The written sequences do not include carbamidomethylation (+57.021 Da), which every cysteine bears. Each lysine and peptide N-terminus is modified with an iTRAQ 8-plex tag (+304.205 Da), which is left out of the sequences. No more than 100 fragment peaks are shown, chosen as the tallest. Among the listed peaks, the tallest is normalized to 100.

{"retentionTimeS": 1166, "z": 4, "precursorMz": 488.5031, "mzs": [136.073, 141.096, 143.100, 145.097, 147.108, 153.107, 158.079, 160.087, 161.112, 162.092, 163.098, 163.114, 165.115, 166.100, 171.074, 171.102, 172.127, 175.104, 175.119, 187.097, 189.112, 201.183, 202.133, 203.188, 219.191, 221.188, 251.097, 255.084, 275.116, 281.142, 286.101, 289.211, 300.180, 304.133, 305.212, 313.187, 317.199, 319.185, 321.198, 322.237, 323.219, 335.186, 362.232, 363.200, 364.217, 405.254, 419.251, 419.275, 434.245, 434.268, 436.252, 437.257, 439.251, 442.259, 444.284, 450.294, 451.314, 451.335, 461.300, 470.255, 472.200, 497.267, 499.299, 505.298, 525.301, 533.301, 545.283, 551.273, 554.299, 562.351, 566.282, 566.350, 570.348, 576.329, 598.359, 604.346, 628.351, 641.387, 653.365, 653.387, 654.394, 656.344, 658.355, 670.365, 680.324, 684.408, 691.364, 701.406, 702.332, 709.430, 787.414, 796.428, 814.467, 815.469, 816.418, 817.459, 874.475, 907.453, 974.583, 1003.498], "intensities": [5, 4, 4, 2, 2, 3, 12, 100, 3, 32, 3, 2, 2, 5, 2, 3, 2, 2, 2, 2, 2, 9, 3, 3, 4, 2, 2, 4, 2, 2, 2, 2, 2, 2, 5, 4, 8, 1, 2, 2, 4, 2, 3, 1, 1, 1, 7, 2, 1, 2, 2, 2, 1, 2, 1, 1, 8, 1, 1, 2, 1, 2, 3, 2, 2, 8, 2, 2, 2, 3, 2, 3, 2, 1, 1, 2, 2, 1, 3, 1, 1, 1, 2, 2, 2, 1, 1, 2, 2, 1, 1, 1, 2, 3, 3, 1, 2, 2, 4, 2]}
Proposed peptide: NNASTDYDLSDK
Match probability: 90%
Modifications: only the fixed ones
Molecular formula: C68[13C]14H131N21[15N]2O31
Calculated mass: 1949.9792 Da
Intensity explained: 12%
Backbone bonds with an ion: 8 of 11
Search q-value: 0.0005
Measured neutral mass: 1949.983 Da
Order not fixed by the main ion series: T5-D6, Y7-L9
Assignments: y1 (451.314) | y2 (566.350) | y3 (653.387) | b1 (419.251) | b2 (533.301) | b3 (604.346) | b4 (691.364) | b6 (907.453) | a2 (505.298) | a3 (576.329) | imm(Y) (136.073) | whole tag (305.212)

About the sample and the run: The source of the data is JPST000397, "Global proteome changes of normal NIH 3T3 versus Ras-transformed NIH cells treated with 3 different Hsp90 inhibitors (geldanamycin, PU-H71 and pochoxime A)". The origin of the sample is Mus musculus. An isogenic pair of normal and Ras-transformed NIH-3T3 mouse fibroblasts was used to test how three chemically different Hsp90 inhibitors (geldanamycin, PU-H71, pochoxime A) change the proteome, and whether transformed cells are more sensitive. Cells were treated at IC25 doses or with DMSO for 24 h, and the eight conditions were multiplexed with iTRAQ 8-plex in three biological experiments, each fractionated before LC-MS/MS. Conditions of this sample: material: cultured fibroblast cells; time: 24 h treatment; medium: DMEM with 10% fetal bovine serum; mixed in run: normal NIH-3T3 and Ras-transformed NIH-3T3 cells treated with vehicle (DMSO), geldanamycin, PU-H71 or pochoxime A. The enzyme used for digestion was trypsin. Recorded on TripleTOF 5600.